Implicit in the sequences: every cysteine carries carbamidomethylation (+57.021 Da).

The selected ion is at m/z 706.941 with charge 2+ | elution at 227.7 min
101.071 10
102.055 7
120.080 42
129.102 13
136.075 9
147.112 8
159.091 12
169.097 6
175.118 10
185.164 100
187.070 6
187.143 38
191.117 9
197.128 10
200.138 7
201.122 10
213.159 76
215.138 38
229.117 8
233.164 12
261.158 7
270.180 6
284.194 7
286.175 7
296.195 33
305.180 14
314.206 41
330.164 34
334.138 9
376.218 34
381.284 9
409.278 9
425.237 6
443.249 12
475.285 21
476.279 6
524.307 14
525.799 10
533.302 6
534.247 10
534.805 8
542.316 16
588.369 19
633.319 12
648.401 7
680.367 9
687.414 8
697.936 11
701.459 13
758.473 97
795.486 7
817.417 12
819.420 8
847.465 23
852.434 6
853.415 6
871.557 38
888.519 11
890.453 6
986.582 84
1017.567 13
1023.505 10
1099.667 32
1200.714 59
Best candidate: VLTLDIGLLVAGTK [99%]
PTMs: none
Formula: C65H117N15O19
Share of listed intensity explained: 72%
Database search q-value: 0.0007
Annotated peaks: 129.102 y(1)-18, 147.112 y(1), 185.164 a(2), 187.143 int LT-28, 197.128 int LT-18, 201.122 int LD-28, 213.159 b(2), 215.138 int LT, 229.117 int LD, 284.194 int IGL, 296.195 b(3)-18, 305.180 y(3), 314.206 b(3), 330.164 int TLD, 376.218 y(4), 409.278 b(4)-18, 443.249 int LTLD, 475.285 y(5), 524.307 b(5)-18, 542.316 b(5), 588.369 y(6), 648.401 y(13)-18(2+), 697.936 prec-18(2+), 701.459 y(7), 758.473 y(8), 871.557 y(9), 986.582 y(10), 1099.667 y(11), 1200.714 y(12)

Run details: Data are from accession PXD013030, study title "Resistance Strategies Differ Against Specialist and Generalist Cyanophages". Sample details: organism: Synechococcus; treatment: cyanophage infection. The sample was digested using trypsin. Recorded with HCD fragmentation (instrument: Q Exactive).